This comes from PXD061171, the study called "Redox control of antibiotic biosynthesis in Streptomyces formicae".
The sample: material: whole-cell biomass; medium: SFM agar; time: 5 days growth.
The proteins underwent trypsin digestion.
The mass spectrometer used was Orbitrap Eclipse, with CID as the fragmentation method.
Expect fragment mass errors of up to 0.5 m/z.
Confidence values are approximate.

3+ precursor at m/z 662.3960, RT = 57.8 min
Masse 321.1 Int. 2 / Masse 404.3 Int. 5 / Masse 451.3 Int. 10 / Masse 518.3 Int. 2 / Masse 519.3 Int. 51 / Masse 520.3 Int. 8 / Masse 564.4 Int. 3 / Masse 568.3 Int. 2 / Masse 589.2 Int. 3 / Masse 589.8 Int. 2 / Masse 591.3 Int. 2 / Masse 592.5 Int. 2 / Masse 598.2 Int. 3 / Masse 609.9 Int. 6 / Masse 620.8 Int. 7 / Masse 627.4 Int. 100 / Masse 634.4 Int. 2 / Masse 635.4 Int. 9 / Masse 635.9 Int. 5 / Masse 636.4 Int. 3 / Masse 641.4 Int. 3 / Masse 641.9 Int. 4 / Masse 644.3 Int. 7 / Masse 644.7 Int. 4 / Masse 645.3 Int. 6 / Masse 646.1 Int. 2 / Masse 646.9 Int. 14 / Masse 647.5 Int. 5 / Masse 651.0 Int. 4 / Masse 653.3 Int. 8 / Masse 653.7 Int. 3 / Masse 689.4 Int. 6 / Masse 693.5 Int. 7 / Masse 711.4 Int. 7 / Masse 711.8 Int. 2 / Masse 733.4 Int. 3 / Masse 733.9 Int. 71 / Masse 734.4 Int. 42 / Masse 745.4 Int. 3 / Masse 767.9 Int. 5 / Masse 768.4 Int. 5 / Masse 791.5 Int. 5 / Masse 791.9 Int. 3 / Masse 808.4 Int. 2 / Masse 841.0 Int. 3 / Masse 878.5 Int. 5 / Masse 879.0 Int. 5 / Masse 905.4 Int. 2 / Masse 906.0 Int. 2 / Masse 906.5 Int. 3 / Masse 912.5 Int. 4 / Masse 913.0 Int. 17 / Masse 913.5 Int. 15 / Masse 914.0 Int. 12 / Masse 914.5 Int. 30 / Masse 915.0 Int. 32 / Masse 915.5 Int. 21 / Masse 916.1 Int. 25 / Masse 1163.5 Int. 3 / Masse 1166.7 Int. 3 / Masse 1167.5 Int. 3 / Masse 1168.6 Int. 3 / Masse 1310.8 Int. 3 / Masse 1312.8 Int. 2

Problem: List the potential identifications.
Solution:
1. (tmtpro)-VDPEK(tmtpro)DEIK(tmtpro) (very strong)

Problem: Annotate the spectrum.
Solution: {"b1+": 404.3, "y1+": 451.3, "b2+": 519.3, "b2+ iso1": 520.3, "y2+": 564.4, "b6++": 646.9, "y3+": 693.5, "b7++": 711.4, "y7++": 733.9, "b4+": 745.4, "b8++": 767.9, "y4+": 808.4}

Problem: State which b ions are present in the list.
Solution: b1, b2, b4, b6, b7 and b8.